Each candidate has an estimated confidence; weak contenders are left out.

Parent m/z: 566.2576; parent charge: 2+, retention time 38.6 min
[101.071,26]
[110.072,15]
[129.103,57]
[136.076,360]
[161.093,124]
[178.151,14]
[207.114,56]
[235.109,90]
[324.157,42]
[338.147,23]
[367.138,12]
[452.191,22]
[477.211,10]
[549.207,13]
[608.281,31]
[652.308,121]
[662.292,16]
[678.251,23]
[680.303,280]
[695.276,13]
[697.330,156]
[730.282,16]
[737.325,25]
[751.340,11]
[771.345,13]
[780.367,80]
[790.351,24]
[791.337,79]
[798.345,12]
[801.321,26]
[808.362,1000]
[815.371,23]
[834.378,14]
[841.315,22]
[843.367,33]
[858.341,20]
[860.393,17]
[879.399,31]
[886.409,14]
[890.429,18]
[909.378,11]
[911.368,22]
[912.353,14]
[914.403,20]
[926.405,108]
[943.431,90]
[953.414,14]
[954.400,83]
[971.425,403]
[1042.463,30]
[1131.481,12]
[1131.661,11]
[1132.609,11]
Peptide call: AEHNDLQYAA
Estimated confidence: 0.99
Other possibilities: n/a
Backbone bonds with an ion: 6 of 9; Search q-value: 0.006; Measured neutral mass: 1130.501 Da; Residues whose order the peaks leave open: A1-H3, D5-L6
Fragment assignments: b7 at 808.362, b8 at 971.425, immonium Y at 136.076, b6 at 680.303, y2 at 161.093, a6 at 652.308, a8 at 943.431, int(YA) at 235.109, b8-NH3 at 954.400, a7 at 780.367, b7-NH3 at 791.337, int(YA-CO) at 207.114, y3 at 324.157, b9 at 1042.463, immonium Q at 101.071, b7-H2O at 790.351, b3 at 338.147, b4 at 452.191, y8-NH3 at 914.403, b6-H2O at 662.292, immonium H at 110.072, b8-H2O at 953.414, b5-H2O at 549.207, int(HND) at 367.138, b8-H2O^2 at 477.211

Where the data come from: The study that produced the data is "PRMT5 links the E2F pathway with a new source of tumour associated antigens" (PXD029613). Derived from Homo sapiens. Proteolytic digestion was not part of the sample preparation. Instrument = Orbitrap Fusion Lumos.